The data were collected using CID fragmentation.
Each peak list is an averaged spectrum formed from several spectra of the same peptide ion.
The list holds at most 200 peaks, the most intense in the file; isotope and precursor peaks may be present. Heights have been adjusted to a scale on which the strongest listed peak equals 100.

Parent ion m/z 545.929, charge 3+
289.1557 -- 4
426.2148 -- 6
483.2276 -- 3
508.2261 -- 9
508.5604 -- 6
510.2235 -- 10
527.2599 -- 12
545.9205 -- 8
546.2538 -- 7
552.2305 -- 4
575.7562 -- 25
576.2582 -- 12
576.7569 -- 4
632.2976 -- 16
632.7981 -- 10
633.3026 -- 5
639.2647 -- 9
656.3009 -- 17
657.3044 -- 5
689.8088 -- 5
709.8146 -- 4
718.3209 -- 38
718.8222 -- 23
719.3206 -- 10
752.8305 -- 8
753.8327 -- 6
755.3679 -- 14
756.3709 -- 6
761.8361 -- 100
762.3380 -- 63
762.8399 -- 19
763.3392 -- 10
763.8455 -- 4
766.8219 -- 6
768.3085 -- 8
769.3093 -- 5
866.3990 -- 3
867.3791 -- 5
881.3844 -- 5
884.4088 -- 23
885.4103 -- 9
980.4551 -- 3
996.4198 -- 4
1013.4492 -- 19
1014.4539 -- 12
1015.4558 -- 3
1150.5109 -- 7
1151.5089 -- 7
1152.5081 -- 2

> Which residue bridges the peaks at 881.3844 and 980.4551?
A gap of 99.0707 fits valine (V), residue mass 99.0684.

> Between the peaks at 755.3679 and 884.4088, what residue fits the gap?
A residue mass of 129.0426, that of glutamate (E), matches the observed gap of 129.0409.

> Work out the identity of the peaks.
289.1557 is y2 +NR, 426.2148 is y3 +H, 527.2599 is y4 +T, 656.3009 is y5 +E, 755.3679 is y6 +V, 884.4088 is y7 +E, 1013.4492 is y8 +E, 1150.5109 is y9 +H, 575.7562 is y9^2, 632.2976 is y10^2 +I, 689.8088 is y11^2 +D, 718.3209 is y12^2 +G, 761.8361 is y13^2 +S, 508.2261 is y13^3, 881.3844 is b8, 980.4551 is b9 +V, 866.3990 is y7-H2O, 867.3791 is y7-NH3, 996.4198 is y8-NH3, 709.8146 is y12-NH3^2, 752.8305 is y13-H2O^2, 545.9205 is precursor^3, 508.5604 is y13^3+i, 546.2538 is precursor^3+i, 576.2582 is y9^2+i, 576.7569 is y9^2+2i, 632.7981 is y10^2+i, 633.3026 is y10^2+2i, 657.3044 is y5+i, 718.8222 is y12^2+i, 719.3206 is y12^2+2i, 756.3709 is y6+i, 762.3380 is y13^2+i, 762.8399 is y13^2+2i, 763.3392 is y13^2+3i, 885.4103 is y7+i, 1014.4539 is y8+i, 1015.4558 is y8+2i, 1151.5089 is y9+i, 1152.5081 is y9+2i

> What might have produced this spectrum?
LSGDIHEEVETHNR (prob. 0.99)